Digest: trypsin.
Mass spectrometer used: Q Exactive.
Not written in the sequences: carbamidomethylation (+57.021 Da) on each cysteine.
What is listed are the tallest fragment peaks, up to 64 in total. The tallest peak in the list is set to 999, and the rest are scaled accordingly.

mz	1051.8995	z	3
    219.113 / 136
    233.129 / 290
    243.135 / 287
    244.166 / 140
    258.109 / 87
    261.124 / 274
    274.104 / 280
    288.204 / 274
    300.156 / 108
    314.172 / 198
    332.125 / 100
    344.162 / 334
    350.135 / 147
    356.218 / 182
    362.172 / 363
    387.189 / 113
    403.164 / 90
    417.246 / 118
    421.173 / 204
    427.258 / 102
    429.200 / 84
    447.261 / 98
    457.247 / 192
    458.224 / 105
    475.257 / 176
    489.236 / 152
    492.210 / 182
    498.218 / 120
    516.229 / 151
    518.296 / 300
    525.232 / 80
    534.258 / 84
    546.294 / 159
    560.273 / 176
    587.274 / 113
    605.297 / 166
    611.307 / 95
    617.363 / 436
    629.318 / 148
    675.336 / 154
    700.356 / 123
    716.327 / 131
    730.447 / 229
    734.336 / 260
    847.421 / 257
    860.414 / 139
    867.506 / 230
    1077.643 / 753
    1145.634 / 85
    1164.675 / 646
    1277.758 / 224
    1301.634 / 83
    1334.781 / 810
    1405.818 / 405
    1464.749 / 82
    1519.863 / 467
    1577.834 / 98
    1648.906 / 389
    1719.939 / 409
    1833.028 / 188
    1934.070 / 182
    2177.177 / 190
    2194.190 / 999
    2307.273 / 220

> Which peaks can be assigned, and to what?
288.204 (y(2)), 417.246 (y(3)), 518.296 (y(4)), 617.363 (y(5)), 730.447 (y(6)), 867.506 (y(7)), 1077.643 (y(9)), 1164.675 (y(10)), 1277.758 (y(11)), 1334.781 (y(12)), 1405.818 (y(13)), 1519.863 (y(14)), 1648.906 (y(15)), 1719.939 (y(16)), 1833.028 (y(17)), 1934.070 (y(18)), 2194.190 (y(20)), 2307.273 (y(21)), 219.113 (b(2)), 421.173 (b(4)), 492.210 (b(5)), 605.297 (b(6)), 734.336 (b(7)), 847.421 (b(8)), 2177.177 (y(20)-NH3), 1145.634 (y(21)-NH3++), 403.164 (b(4)-H2O), 716.327 (b(7)-H2O), 233.129 (int(PY-CO)), 243.135 (int(LE)), 261.124 (int(PY)), 274.104 (int(SDA)), 300.156 (int(DAL)), 314.172 (int(ALE)), 332.125 (int(FSD-H2O)), 344.162 (int(PYT-H2O)), 350.135 (int(FSD)), 356.218 (int(LEL)), 362.172 (int(PYT)), 387.189 (int(SDAL)), 427.258 (int(ALEL)), 429.200 (int(DALE)), 475.257 (int(IPYT)), 546.294 (int(PYTLA)), 675.336 (int(PYTLAE))

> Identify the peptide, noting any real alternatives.
AFSDALELIPYTLAENAGLSPLHIVTELR
Probability: 99%

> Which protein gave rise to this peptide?
T-complex protein 1 subunit delta (PF3D7_1357800, C0H5I7), residues 443 to 471.

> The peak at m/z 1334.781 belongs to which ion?
Ion y(12) is the peak at m/z 1334.781: the last 12 residues (GLSPLHIVTELR), charge 1+.

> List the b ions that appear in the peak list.
b2, b4, b5, b6, b7 and b8.

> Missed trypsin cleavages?
No missed sites.